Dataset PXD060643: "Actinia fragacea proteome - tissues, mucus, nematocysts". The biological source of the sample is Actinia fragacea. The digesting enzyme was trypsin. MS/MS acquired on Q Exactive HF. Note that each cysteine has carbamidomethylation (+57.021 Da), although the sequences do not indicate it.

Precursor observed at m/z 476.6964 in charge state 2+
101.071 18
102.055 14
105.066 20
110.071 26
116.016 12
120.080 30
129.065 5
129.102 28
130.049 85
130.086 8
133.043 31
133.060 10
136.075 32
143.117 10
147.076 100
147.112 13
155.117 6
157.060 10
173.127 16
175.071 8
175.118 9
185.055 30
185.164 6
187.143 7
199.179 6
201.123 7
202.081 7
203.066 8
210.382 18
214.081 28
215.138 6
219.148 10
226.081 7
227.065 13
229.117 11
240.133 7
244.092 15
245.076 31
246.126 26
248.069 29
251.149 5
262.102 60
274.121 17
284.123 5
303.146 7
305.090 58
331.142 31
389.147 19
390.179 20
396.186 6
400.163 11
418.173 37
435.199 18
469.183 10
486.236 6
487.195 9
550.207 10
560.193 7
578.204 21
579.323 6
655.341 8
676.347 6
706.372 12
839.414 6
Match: SCGLCIDQ, probability 0.98
Elemental formula: C36H61N11O15S2; Calculated monoisotopic mass: 951.3790 Da; Precursor error: -0.8 ppm; Backbone bonds with an ion: 6 of 7; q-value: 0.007; From protein: Uncharacterized protein LOC116306328 (LOC116306328, A0A6P8IYH9); Location: 96-103; Neutral mass: 951.378 Da; Residues whose order the peaks leave open: S1-C2
Annotated peaks:
147.076: y1
130.049: y1-NH3
262.102: y2
305.090: b3
418.173: b4
245.076: y2-NH3
133.043: immonium C(cam)
331.142: int. CGL
248.069: b2
578.204: b5
390.179: a4
389.147: int. CID
101.071: immonium Q
244.092: y2-H2O
400.163: b4-H2O
550.207: a5
560.193: b5-H2O
129.065: y1-H2O